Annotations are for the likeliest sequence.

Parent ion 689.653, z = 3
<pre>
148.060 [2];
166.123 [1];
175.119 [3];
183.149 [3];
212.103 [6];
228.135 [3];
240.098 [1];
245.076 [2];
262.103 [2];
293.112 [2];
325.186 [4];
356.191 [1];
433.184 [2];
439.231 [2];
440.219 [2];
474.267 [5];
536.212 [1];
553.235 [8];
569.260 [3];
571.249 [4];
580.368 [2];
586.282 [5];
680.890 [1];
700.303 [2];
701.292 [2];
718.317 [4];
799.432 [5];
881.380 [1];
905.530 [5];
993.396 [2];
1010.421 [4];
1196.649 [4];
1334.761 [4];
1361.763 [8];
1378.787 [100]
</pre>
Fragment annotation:
148.060: y(1)
262.103: y(2)
586.282: y(5)
571.249: b(5)
718.317: b(6)
881.380: b(7)
1010.421: b(8)
245.076: y(2)-NH3
569.260: y(5)-NH3
240.098: b(2)-H2O
553.235: b(5)-H2O
700.303: b(6)-H2O
701.292: b(6)-NH3
993.396: b(8)-NH3
325.186: PNL internal
439.231: PNLN internal
Peptide matches:
  EQQNAFYEILNMPNLNE | 0.90
Mods: none; Calculated monoisotopic mass: 2065.9415 Da; Taxon: Staphylococcus aureus; Precursor neutral mass: 2065.937 Da

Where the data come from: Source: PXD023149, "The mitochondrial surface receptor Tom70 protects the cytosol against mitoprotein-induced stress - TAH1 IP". Sample species: Saccharomyces cerevisiae. Sample conditions: material: cell lysate; extract: GFP-Trap immunoprecipitate. Peptides were produced with trypsin as the protease. MS/MS acquired on Q Exactive HF. Fragment peaks have been charge-reduced to 1+ wherever their charge could be determined.